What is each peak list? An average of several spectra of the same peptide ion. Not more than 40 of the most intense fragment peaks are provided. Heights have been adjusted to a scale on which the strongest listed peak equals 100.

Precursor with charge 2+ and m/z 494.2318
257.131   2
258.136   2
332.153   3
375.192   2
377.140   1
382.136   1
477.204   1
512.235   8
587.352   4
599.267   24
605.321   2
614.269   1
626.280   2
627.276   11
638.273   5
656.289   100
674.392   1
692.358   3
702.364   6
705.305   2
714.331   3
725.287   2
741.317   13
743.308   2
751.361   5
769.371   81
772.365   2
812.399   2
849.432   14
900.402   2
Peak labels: y(6) (656.289), y(7) (769.371), y(5) (599.267), y(4) (512.235), y(7)-H2O (751.361), y(6)-H2O (638.273), b(3) (332.153), y(8) (900.402), int(LGS) (258.136)
Match: SMLGSYSSR
How sure: near certain
Modifications: none
Theoretical neutral mass: 986.4491 Da
Intensity explained: 74%
Residues whose order the peaks leave open: Y6-R9

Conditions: The sample was taken from Zea mays. The fragments were produced by CID.